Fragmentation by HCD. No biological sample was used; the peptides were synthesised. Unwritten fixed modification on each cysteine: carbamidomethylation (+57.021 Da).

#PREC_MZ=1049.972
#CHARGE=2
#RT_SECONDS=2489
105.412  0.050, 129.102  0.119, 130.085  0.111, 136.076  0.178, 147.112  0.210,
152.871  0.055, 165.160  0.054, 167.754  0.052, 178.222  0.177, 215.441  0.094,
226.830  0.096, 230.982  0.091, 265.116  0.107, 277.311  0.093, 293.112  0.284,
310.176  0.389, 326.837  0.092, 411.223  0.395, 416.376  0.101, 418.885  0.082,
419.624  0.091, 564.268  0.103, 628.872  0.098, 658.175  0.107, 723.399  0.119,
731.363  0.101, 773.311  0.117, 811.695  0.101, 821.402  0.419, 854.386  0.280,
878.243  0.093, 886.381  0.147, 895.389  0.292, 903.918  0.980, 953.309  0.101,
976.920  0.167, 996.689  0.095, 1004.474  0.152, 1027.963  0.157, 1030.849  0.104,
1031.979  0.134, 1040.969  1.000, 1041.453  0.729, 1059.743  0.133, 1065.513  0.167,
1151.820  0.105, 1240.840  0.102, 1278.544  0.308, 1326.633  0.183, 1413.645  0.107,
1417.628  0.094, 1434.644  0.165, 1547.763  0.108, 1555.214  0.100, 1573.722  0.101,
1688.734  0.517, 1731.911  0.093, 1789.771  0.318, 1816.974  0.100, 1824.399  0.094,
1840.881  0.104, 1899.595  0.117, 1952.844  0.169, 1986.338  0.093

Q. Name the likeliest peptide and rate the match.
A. YEVCIRPFFNSCDTYK - 0.99

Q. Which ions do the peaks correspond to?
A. 147.112 (y1), 310.176 (y2), 411.223 (y3), 773.311 (y6), 1278.544 (y10), 1434.644 (y11), 854.386 (y13^2), 903.918 (y14^2), 293.112 (b2), 821.402 (b6), 1065.513 (b8), 1326.633 (b10), 1413.645 (b11), 1573.722 (b12), 1688.734 (b13), 1789.771 (b14), 895.389 (b14^2), 1952.844 (b15), 976.920 (b15^2), 129.102 (y1-18), 130.085 (y1-17), 1417.628 (y11-17), 886.381 (b14-18^2), 265.116 (a2), 1040.969 (precursor-18^2), 1041.453 (precursor-17^2), 136.076 (Y immonium)

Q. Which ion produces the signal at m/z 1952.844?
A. What appears at m/z 1952.844 is b15, namely the first 15 residues (YEVCIRPFFNSCDTY), charge 1+.

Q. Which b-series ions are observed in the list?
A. b2, b6, b8, b10, b11, b12, b13, b14 and b15.

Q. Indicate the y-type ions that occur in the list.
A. y1, y2, y3, y6, y10, y11, y13 and y14.

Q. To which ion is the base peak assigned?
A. m/z 1040.969, ion precursor-18^2, the whole peptide after loss of water.